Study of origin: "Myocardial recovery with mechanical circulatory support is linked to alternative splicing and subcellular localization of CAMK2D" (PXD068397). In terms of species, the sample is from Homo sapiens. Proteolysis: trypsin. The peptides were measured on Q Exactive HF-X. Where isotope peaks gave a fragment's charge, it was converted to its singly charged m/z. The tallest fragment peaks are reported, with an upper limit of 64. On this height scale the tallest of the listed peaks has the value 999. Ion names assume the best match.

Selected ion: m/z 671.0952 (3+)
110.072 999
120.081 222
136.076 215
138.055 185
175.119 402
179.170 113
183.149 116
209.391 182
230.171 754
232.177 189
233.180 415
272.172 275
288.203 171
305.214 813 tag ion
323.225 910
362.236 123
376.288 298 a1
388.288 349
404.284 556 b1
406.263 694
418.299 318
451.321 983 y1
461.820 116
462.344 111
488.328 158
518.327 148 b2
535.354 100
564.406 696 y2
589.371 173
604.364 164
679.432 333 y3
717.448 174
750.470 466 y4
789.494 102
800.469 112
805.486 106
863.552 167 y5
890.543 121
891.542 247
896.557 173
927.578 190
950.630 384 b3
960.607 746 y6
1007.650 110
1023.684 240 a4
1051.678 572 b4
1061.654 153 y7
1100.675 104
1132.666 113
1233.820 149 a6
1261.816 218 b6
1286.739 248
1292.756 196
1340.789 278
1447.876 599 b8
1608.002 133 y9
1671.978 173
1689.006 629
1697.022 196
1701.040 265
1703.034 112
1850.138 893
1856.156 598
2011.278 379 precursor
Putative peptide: (+304.21)-VNK(+304.21)TPIADLK(+304.21) (almost certain, 99%)
Mods: a TMTpro tag on the N-terminus, a TMTpro tag on K3 and a TMTpro tag on K10; Monoisotopic mass: 2010.2659 Da; Intensity explained: 39%; Bond coverage: 9 of 9; Protein's organism: Homo sapiens; Precursor neutral mass: 2010.264 Da; Order not fixed by the main ion series: none